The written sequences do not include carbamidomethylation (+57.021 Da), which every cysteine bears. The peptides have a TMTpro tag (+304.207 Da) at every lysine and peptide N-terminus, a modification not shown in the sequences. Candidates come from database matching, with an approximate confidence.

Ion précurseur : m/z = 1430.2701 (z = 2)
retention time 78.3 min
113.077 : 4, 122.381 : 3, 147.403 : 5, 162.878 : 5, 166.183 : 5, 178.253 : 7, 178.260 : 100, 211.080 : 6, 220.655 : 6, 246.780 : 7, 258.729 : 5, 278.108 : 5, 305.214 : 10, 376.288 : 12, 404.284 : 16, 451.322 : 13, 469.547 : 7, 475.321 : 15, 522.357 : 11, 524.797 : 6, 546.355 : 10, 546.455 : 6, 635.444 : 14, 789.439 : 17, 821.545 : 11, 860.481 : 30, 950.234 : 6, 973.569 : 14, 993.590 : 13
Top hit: VAAENAIGQSDYTEIGDSVLAK [high, 99%]
Modified residues: only the fixed ones
Molecular formula: C112[13C]14H205N27[15N]4O43
Mass error: +3.4 ppm
Share of listed intensity explained: 50%
Observed mass: 2858.526 Da
Order taken from the database: E4-N5, G8-I15, G16-D17, S18-V19
Ion assignments:
113.077 : 4 = n/a, 122.381 : 3 = n/a, 147.403 : 5 = n/a, 162.878 : 5 = n/a, 166.183 : 5 = n/a, 178.253 : 7 = n/a, 178.260 : 100 = n/a, 211.080 : 6 = n/a, 220.655 : 6 = n/a, 246.780 : 7 = n/a, 258.729 : 5 = n/a, 278.108 : 5 = n/a, 305.214 : 10 = whole tag, 376.288 : 12 = a1, 404.284 : 16 = b1, 451.322 : 13 = y1, 469.547 : 7 = n/a, 475.321 : 15 = b2, 522.357 : 11 = y2, 524.797 : 6 = n/a, 546.355 : 10 = b3, 546.455 : 6 = n/a, 635.444 : 14 = y3, 789.439 : 17 = b5, 821.545 : 11 = y5, 860.481 : 30 = b6, 950.234 : 6 = n/a, 973.569 : 14 = b7, 993.590 : 13 = y7

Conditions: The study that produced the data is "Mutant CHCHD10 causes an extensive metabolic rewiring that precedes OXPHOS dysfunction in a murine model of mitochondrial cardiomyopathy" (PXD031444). Sample organism: Mus musculus. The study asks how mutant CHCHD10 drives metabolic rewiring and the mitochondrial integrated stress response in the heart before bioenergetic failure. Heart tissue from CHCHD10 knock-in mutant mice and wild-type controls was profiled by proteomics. Sample conditions: material: heart. The peptides come from proteins digested with trypsin. MS instrument: Orbitrap Fusion Lumos | fragmentation: HCD.